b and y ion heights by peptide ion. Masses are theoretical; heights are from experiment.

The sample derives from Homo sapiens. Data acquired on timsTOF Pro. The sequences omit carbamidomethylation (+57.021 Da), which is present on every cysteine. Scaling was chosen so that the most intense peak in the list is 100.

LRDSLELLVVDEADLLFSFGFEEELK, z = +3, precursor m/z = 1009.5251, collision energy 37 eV
260.197	55 y2
389.239	28 y3
470.777	47 b8²⁺
518.282	37 y4
520.311	46 b9²⁺
569.845	27 b10²⁺
616.795	49 y10²⁺
647.325	50 y5
673.337	37 y11²⁺
691.880	72 b12²⁺
714.378	53 b6
727.398	60 b13²⁺
784.912	100 b14²⁺
787.393	82 y13²⁺
794.393	14 y6
822.911	59 y14²⁺
827.462	29 b7
841.454	73 b15²⁺
851.415	87 y7
897.996	35 b16²⁺
940.546	25 b8
971.530	33 b17²⁺
998.483	9 y8
1015.046	26 b18²⁺
1039.615	23 b9
1085.515	50 y9
1100.557	38 y19²⁺
1117.091	53 b20²⁺
1138.683	47 b10
1157.099	24 y20²⁺
1190.625	16 b21²⁺
1232.583	33 y10
1255.147	37 b22²⁺
1345.667	59 y11
1458.751	11 y12
1568.817	57 b14

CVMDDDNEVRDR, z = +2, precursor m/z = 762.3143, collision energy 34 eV
391.147	84 b3
506.174	44 b4
621.201	60 b5
736.228	42 b6
788.401	100 y6
850.271	100 b7
1349.510	68 b11

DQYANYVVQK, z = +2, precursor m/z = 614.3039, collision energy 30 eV
275.171	100 y2
374.240	45 y3
407.156	55 b3
473.308	57 y4
478.193	55 b4
592.236	38 b5
636.372	82 y5
750.414	28 y6
755.299	51 b6
821.452	64 y7
854.368	25 b7
953.436	13 b8
984.515	76 y8
1081.495	49 b9